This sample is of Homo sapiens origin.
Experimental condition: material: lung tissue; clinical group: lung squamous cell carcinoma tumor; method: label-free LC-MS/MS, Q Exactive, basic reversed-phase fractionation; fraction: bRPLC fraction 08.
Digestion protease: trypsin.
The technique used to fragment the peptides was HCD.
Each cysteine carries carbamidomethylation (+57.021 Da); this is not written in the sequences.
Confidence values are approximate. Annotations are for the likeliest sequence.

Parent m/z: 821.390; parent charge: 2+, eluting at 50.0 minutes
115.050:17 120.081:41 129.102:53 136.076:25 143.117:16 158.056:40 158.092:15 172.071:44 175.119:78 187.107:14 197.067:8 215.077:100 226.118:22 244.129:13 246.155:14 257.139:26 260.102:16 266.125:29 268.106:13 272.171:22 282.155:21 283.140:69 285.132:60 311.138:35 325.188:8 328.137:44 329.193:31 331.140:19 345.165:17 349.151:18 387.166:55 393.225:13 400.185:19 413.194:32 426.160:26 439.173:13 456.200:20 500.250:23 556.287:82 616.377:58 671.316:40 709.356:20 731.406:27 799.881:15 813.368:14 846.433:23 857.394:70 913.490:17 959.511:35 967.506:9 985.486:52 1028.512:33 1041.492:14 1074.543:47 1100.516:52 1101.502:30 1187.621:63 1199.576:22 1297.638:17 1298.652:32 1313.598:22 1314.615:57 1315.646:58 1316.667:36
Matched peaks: 215.077: b2; 556.287: y4; 175.119: y1; 857.394: y6; 1314.615: y10; 985.486: y7; 1100.516: y8; 120.081: imm. F; 158.056: b1; 671.316: y5; 311.138: b3-17; 426.160: b4-17; 136.076: imm. Y; 1199.576: y9; 158.092: y1-17; 246.155: y2; 393.225: y3; 197.067: b2-18
Leading candidate: [+43.0058]-NGIDVDKWDYFAR
Confidence in the match: 0.99
Calculated mass: 1640.7583 Da
Share of listed intensity explained: 37%
Source protein: Deoxynucleoside triphosphate triphosphohydrolase SAMHD1 (SAMHD1, Q9Y3Z3)
Position in protein: 306-318
Species: Homo sapiens
Residues the ladder does not order: none